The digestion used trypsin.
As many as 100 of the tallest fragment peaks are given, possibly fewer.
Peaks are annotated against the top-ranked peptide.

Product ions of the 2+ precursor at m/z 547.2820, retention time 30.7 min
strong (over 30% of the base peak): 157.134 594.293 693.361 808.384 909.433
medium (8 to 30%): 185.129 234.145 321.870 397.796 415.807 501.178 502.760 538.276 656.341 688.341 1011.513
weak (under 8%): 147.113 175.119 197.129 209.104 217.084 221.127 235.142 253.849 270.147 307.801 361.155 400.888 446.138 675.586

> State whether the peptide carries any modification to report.
Yes, the following: carbamidomethylation on C7.

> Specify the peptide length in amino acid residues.
The peptide has 10 residues.

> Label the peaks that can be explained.
147.113 = y1 | 234.145 = y2 | 594.293 = y5 | 693.361 = y6 | 808.384 = y7 | 909.433 = y8 | 185.129 = b2 | 502.760 = y9-H2O^2 | 157.134 = a2 | 538.276 = parent-H2O^2 | 217.084 = internal TD | 361.155 = internal SC[+57.0215]L

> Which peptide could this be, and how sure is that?
ALTDVSC[+57.0215]LSK
Chance of being right: 99%

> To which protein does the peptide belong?
Leucine-rich repeat (LRR) family protein (At5g22320, A0A5S9Y680), residues 30 to 39; the same sequence is also encoded elsewhere (other genes: 3).